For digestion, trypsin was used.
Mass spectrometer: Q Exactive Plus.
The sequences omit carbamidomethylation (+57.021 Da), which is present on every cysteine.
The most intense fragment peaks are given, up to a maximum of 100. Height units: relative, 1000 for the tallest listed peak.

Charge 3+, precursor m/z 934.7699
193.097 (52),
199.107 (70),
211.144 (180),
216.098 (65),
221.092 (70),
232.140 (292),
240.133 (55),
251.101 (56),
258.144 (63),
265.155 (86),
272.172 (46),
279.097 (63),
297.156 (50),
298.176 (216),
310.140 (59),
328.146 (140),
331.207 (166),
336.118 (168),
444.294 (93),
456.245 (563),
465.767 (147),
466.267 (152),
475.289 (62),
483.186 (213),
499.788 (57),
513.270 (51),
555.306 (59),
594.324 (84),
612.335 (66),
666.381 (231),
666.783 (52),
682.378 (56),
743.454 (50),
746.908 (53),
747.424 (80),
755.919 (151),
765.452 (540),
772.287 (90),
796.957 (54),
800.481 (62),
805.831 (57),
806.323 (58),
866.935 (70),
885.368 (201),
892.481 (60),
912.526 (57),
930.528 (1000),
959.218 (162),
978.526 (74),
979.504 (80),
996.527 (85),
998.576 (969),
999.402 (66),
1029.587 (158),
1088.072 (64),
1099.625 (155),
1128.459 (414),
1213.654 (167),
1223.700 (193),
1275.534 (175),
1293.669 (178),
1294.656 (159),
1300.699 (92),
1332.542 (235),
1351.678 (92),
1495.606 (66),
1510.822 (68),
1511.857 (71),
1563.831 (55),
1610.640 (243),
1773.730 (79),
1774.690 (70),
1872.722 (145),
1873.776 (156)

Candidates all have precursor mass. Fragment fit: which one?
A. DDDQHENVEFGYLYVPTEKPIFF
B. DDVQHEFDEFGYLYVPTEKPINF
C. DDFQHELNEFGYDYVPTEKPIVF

C: DDFQHELNEFGYDYVPTEKPIVF. Matching b and y ions: 1 for A, 0 for B and 16 for C.

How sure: 99%
Ions assigned: y2 = 265.155, y4 = 475.289, y8 = 930.528, y8^2 = 465.767, y9 = 1029.587, b6 = 772.287, b7 = 885.368, b8 = 999.402, b9 = 1128.459, b10 = 1275.534, b11 = 1332.542, b11^2 = 666.783, b12 = 1495.606, b13 = 1610.640, b13^2 = 805.831, b14 = 1773.730, y8-H2O = 912.526, internal VPT = 298.176, internal GYD = 336.118, internal PTEK = 456.245, internal FGYD = 483.186, internal PTEKPI = 666.381, y8^2+i = 466.267